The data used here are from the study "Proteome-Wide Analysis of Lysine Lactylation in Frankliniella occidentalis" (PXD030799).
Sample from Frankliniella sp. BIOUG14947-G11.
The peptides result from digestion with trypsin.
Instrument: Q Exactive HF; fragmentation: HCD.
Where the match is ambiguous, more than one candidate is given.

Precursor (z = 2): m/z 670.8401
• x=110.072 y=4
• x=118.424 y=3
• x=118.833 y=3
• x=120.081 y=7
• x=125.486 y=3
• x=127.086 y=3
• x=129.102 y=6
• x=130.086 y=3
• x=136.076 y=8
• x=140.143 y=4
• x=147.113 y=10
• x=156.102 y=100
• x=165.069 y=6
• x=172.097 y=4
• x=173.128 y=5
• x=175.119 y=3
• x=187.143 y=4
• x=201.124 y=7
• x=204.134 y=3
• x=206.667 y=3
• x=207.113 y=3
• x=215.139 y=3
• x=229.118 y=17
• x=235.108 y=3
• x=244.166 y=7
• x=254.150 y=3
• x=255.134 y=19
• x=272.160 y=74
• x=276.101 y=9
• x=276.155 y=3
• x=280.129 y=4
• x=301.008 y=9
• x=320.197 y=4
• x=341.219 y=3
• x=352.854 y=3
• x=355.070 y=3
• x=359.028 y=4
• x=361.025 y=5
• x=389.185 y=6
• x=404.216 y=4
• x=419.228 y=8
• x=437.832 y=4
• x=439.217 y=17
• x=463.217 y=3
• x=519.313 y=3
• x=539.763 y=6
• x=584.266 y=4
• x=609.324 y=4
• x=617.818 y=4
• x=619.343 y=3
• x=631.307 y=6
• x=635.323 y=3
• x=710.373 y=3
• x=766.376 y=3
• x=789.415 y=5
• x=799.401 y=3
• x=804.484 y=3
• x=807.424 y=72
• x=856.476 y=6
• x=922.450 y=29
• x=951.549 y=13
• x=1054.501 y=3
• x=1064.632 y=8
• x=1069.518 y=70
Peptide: AK[Lactyl]FDPTGIYEK, strong, 90%
Chemical formula: C62H93N13O20; Monoisotopic mass: 1339.6660 Da; Bonds covered: 9 of 10; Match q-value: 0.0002; Residues whose order the peaks leave open: G7-I8
Marked peaks:
- 272.160: b2
- 807.424: y7
- 1069.518: y9
- 922.450: y8
- 255.134: b2-NH3
- 439.217: y3
- 147.113: y1
- 419.228: b3
- 136.076: Imm-Y
- 244.166: a2
- 120.081: Imm-F
- 631.307: b5
- 129.102: y1-H2O
- 789.415: y7-H2O
- 609.324: y5
- 404.216: y7++
- 463.217: internal K[Lactyl]FD
- 130.086: y1-NH3
- 254.150: b2-H2O
- 635.323: y10++
- 710.373: y6
- 276.155: y2